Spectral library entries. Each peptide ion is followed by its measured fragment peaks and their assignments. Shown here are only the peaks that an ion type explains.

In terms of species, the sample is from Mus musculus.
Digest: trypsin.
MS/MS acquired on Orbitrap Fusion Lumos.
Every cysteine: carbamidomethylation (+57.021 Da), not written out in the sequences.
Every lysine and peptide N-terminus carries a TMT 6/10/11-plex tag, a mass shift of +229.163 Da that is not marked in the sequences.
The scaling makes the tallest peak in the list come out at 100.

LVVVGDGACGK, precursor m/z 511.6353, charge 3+
133.043(21.13) imm(C(cam))
145.061(2.06) int. GD-CO
157.098(1.86) int. VG
173.056(9.61) int. GD
217.153(2.65) y2++
230.078(5.66) int. GDG
230.171(27.10) whole tag
272.125(5.70) int. VGD
288.655(2.26) y3-NH3++
297.169(9.78) y3++
315.261(7.71) a1
329.147(1.47) int. VGDG
343.256(25.12) b1
376.277(22.58) y1
414.329(6.30) a2
433.299(83.59) y2
442.324(59.23) b2
513.398(6.84) a3
541.393(100.00) b3
576.304(2.28) y3-NH3
593.330(51.51) y3
612.467(2.98) a4
640.462(27.12) b4
664.368(4.05) y4
697.484(9.95) b5
721.390(3.16) y5
812.511(14.42) b6
869.533(20.50) b7
893.438(1.57) y7
912.575(2.62) a8
940.570(3.22) b8
Match confidence: confident, 99%

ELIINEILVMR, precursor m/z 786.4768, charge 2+
158.093(12.64) y1-NH3
175.119(66.55) y1
199.181(10.33) int. LI-CO
215.140(5.89) int. EI-CO
226.083(5.51) int. NE-H2O
227.176(10.15) int. LI
228.135(10.68) int. IN
230.171(100.00) whole tag
243.135(7.13) int. EI
244.093(15.22) int. NE
289.134(14.81) y2-NH3
306.161(9.92) y2
331.219(33.65) a1
341.219(5.43) int. IIN
357.178(23.31) int. INE
359.214(75.25) b1
388.204(5.53) y3-NH3
405.229(9.68) y3
444.303(19.83) a2
470.261(16.45) int. IINE
472.297(63.43) b2
518.313(8.57) y4
557.387(11.14) a3
585.382(56.39) b3
631.396(27.79) y5
698.465(42.53) b4
760.440(8.61) y6
812.509(28.85) b5
874.482(10.81) y7
941.551(49.55) b6
987.565(20.55) y8
1054.636(17.39) b7
1100.650(15.57) y9
1213.736(16.60) y10
Match confidence: confident, 99%